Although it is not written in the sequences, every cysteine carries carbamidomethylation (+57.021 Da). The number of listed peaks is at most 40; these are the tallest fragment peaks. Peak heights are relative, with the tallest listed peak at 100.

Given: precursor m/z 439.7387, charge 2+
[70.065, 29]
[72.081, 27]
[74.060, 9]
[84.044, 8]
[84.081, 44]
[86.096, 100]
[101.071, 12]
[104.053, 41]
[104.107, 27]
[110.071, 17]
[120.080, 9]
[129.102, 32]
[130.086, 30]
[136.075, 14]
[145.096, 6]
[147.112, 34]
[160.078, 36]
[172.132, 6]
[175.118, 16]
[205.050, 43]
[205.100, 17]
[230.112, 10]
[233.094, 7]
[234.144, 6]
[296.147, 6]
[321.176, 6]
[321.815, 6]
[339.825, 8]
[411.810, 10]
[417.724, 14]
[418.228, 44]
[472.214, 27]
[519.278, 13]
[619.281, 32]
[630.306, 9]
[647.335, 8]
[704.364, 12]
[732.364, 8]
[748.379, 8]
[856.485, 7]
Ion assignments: [(147.112, "y1"), (472.214, "b4"), (619.281, "b5"), (732.364, "b6"), (129.102, "y1-18"), (130.086, "y1-17"), (84.044, "imm. E-18"), (84.081, "imm. K-17"), (86.096, "imm. L/I"), (120.080, "imm. F")]
Rank 1: AREDFIK
Match probability: 0.60
Observed mass: 877.463 Da

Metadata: This one is from Mus musculus. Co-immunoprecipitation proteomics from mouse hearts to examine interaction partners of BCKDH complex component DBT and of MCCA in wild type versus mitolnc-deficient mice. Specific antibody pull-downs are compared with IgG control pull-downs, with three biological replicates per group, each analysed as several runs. Sample conditions: genotype: wild type; treatment: anti-DBT antibody pull-down. The proteins were cleaved with trypsin. Measured on Q Exactive (HCD).